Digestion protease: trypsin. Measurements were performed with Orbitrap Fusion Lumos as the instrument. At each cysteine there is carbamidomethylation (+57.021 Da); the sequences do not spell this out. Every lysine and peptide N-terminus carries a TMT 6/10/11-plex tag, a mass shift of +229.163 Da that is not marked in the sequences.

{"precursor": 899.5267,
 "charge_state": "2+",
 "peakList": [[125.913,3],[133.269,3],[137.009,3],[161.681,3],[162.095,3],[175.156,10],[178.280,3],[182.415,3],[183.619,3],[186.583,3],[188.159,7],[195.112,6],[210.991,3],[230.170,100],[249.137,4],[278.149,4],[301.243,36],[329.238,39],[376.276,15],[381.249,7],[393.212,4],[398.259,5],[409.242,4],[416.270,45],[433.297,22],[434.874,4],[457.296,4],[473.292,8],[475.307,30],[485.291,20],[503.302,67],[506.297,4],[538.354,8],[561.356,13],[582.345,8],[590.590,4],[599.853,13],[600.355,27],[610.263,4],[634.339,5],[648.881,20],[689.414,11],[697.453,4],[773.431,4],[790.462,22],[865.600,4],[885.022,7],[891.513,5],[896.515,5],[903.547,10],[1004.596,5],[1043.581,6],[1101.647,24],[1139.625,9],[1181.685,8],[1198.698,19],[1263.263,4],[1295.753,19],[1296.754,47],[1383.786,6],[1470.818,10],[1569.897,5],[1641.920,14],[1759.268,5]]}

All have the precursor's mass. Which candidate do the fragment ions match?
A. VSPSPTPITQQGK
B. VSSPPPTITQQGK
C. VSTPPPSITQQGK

Answer: B

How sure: 0.99
Fragment annotation:
m/z 195.112: internal PP
m/z 230.170: intact tag
m/z 301.243: a1
m/z 329.238: b1
m/z 376.276: y1
m/z 393.212: internal PPPT
m/z 398.259: b2-H2O
m/z 409.242: internal PPTI
m/z 416.270: b2
m/z 433.297: y2
m/z 475.307: a3
m/z 485.291: b3-H2O
m/z 503.302: b3
m/z 506.297: internal PPPTI
m/z 561.356: y3
m/z 582.345: b4-H2O
m/z 599.853: y9++
m/z 600.355: b4
m/z 689.414: y4
m/z 773.431: y5-NH3
m/z 790.462: y5
m/z 903.547: y6
m/z 1004.596: y7
m/z 1101.647: y8
m/z 1198.698: y9
m/z 1295.753: y10